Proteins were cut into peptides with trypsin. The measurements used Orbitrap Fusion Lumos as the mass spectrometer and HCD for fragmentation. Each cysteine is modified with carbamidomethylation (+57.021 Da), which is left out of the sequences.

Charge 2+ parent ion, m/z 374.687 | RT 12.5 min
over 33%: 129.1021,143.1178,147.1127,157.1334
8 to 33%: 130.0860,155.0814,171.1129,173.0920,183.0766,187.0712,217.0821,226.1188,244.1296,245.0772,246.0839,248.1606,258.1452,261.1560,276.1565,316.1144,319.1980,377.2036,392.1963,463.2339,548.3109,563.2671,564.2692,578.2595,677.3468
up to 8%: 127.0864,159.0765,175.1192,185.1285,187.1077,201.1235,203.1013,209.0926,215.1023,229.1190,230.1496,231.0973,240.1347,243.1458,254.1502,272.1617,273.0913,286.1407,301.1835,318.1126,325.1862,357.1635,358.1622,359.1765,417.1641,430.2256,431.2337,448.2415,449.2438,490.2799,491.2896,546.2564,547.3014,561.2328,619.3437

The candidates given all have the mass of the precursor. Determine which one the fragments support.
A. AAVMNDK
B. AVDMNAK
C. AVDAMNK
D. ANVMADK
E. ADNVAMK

C (AVDAMNK).

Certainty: 95%
Assigned peaks: [(143.1178, "a2+"), (147.1127, "y1+"), (129.1021, "y1-H2O+"), (261.1560, "y2+"), (578.2595, "y5+"), (130.0860, "y1-NH3+"), (171.1129, "b2+"), (244.1296, "y2-NH3+"), (392.1963, "y3+"), (463.2339, "y4+"), (258.1452, "a3+"), (286.1407, "b3+"), (318.1126, "int DAM"), (243.1458, "y2-H2O+"), (561.2328, "y5-NH3+")]